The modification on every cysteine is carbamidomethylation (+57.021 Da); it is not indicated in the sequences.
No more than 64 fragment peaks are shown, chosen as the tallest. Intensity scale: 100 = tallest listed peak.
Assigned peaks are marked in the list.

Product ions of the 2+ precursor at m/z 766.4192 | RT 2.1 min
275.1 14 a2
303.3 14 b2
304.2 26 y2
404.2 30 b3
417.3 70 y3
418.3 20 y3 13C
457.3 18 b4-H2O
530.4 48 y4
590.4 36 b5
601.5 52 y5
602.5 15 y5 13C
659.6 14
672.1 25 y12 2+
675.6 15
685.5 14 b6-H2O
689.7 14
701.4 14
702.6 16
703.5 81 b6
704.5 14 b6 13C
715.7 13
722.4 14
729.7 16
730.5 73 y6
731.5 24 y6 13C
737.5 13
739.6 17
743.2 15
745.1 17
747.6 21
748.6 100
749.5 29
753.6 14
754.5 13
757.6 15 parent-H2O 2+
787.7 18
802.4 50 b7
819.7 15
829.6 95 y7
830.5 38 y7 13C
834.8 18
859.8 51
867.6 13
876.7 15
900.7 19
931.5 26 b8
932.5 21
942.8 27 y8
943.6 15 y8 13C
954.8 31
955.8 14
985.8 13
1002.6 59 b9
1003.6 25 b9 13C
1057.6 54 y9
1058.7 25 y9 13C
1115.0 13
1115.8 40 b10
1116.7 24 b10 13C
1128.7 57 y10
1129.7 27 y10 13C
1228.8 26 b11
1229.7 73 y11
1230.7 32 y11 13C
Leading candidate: [+42.0106]-FLTADIVEAILER
Posterior probability: 0.85
Modifications: acetylation on the N-terminus; Molecular formula: C70H114N16O22; Share of listed intensity explained: 68%; Cleavages seen: 11 of 12; Residues whose order the peaks leave open: E12-R13

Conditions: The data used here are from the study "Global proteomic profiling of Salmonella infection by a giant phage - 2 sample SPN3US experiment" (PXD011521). The enzyme used for digestion was trypsin. For these measurements the instrument was LTQ Orbitrap Velos. MS2 resolution: low (0.5 m/z tolerance).